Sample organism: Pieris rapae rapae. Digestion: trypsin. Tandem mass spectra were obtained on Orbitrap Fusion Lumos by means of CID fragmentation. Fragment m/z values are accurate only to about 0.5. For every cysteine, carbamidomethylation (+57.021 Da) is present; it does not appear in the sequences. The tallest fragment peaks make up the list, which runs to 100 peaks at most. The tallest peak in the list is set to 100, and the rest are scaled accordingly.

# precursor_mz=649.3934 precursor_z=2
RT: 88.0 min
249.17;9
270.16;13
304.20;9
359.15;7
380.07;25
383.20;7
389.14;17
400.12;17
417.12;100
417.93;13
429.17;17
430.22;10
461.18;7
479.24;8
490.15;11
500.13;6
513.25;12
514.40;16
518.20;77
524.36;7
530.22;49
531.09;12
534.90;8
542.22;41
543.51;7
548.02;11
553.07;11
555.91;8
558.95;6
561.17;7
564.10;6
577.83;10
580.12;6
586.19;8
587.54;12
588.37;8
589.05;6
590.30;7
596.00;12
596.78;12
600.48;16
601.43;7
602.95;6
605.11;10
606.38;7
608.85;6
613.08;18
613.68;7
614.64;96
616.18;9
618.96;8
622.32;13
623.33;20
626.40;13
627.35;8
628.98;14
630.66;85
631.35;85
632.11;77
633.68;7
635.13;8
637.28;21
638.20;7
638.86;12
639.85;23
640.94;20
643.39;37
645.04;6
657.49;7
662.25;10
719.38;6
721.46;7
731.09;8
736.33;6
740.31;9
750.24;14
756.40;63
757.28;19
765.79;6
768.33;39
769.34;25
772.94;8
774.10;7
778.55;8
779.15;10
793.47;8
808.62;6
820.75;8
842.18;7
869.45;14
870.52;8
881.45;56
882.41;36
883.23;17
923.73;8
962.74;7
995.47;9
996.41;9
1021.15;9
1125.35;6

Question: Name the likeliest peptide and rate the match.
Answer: LSDLILILNQR
Confidence: 0.99
Alternatives: none close

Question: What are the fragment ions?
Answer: 417.12 y3, 530.22 y4, 643.39 y5, 756.40 y6, 869.45 y7, 429.17 b4, 542.22 b5, 768.33 b7, 881.45 b8, 995.47 b9, 400.12 y3-17, 524.36 b5-18, 637.28 b6-18, 417.93 y3 M+1, 531.09 y4 M+1, 638.20 b6-18 M+1, 757.28 y6 M+1, 870.52 y7 M+1, 882.41 b8 M+1

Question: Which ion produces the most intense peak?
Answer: What appears at m/z 417.12 is y3, namely the last 3 residues (NQR), charge 1+.